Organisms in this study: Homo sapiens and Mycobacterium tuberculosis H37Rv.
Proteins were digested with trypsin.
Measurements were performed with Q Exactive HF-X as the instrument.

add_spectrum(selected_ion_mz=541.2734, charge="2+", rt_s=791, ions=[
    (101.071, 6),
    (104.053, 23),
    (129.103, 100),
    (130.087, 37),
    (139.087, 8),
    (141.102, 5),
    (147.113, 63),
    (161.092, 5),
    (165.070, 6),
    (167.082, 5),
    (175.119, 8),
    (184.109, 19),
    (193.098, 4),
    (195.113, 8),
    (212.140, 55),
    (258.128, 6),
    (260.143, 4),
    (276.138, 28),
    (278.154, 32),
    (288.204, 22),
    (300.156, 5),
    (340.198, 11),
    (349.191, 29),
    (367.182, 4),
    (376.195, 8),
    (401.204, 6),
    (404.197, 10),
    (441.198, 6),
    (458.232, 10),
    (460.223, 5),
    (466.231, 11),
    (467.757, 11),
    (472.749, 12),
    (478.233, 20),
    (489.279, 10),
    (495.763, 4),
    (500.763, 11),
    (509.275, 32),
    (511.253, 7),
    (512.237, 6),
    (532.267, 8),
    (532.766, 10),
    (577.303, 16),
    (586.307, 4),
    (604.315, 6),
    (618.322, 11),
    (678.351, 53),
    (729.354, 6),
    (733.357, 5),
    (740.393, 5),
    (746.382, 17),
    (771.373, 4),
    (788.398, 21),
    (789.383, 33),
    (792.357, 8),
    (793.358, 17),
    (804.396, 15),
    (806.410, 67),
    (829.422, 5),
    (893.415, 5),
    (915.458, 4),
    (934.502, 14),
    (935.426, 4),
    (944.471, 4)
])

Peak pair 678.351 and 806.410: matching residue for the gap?
Gap of 128.059 observed, consistent with residue mass 128.059 for glutamine (Q).

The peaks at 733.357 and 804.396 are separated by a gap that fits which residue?
Gap 71.039: alanine (A), residue mass 71.037.

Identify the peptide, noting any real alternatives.
M(ox)KQTVEAMK
Certainty: 99%

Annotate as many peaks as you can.
147.113  y1
278.154  y2
349.191  y3
478.233  y4
577.303  y5
678.351  y6
806.410  y7
934.502  y8
467.757  y8++
276.138  b2
404.197  b3
604.315  b5
733.357  b6
367.182  b6++
804.396  b7
935.426  b8
129.103  y1-H2O
130.087  y1-NH3
260.143  y2-H2O
460.223  y4-H2O
788.398  y7-H2O
789.383  y7-NH3
212.140  b2-CH4SO
258.128  b2-H2O
340.198  b3-CH4SO
586.307  b5-H2O
740.393  b7-CH4SO
509.275  prec-CH4SO++
532.267  prec-H2O++
532.766  prec-NH3++
300.156  VEA internal
401.204  TVEA internal
101.071  immonium Q
104.053  immonium M

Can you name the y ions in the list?
y1, y2, y3, y4, y5, y6, y7 and y8.

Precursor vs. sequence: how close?
The error is +1.4 ppm relative to the theoretical m/z of 541.2727.

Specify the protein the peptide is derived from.
Inter-alpha-trypsin inhibitor heavy chain H2 (ITIH2, P19823, Homo sapiens), residues 326 to 334.

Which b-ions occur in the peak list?
b2, b3, b5, b6, b7 and b8.